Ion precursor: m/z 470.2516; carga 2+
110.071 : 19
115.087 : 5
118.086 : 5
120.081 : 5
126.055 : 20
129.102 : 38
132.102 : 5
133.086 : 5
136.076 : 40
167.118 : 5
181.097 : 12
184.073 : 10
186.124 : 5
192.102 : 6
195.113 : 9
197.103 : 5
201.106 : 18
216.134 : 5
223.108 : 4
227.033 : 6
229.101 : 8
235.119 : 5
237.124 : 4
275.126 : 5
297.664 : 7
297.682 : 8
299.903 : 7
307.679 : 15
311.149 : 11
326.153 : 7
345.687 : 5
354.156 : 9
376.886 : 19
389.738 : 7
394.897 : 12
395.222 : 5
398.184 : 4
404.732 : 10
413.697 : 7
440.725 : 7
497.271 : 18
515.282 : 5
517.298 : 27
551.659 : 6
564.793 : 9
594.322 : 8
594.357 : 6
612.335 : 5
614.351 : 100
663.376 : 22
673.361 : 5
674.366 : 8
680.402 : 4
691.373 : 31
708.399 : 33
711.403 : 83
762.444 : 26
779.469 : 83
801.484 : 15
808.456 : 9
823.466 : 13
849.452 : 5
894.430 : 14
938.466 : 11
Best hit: MPPPPSSKV - 0.99
Mods: none; Elemental formula: C42H70N10O12S; Calculated mass: 938.4895 Da; Precursor mass error: -0.9 ppm; Intensity explained: 33%; Cleavages seen: 5 of 8; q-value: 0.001; Protein's organism: Homo sapiens; Neutral mass: 938.489 Da; Order taken from the database: P5-K8
Identified fragments: 118.09 (y1), 201.11 (a2), 229.10 (b2), 307.68 (y6(2+)), 326.15 (b3), 404.73 (y8(2+)), 497.27 (int PPSSK), 517.30 (y5), 594.32 (int PPPSSK), 614.35 (y6), 711.40 (y7), 808.46 (y8)

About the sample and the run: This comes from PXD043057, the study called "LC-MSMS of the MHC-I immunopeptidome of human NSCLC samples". Taxon: Homo sapiens. Sample conditions: material: lung tumor tissue; clinical group: non-small cell lung carcinoma; extract: MHC class I immunoprecipitation (W6/32), eluted peptides. No protease was added before measurement. MS used: orbitrap.